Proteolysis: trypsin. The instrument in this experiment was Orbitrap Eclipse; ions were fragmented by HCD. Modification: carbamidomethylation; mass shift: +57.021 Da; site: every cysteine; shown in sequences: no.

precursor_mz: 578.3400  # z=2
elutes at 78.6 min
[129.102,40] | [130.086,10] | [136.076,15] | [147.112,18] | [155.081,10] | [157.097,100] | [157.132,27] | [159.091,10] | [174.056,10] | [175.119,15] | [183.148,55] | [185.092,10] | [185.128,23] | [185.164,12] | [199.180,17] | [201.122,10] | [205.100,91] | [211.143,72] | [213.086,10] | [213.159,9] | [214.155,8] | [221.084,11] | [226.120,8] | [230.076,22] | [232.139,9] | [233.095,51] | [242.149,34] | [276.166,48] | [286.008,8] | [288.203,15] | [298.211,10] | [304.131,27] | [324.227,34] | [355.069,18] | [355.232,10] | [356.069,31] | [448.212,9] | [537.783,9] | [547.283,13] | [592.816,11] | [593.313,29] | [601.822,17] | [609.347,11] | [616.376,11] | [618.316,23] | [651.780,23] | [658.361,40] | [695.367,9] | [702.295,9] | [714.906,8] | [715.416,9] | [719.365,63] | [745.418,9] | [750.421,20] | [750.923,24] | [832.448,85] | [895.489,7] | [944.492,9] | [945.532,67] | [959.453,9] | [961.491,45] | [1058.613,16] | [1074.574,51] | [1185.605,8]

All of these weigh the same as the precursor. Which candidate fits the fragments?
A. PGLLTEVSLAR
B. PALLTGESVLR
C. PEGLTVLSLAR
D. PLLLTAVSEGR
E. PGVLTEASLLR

The peptide is PLLLTAVSEGR (D). b and y ion matches: 3 for A, 3 for B, 2 for C, 11 for D and 4 for E.

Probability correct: 99%
Explained peaks:
  175.119 y1+
  232.139 y2+
  448.212 y4+
  547.283 y5+
  618.316 y6+
  719.365 y7+
  832.448 y8+
  945.532 y9+
  1058.613 y10+
  211.143 b2+
  324.227 b3+
  183.148 a2+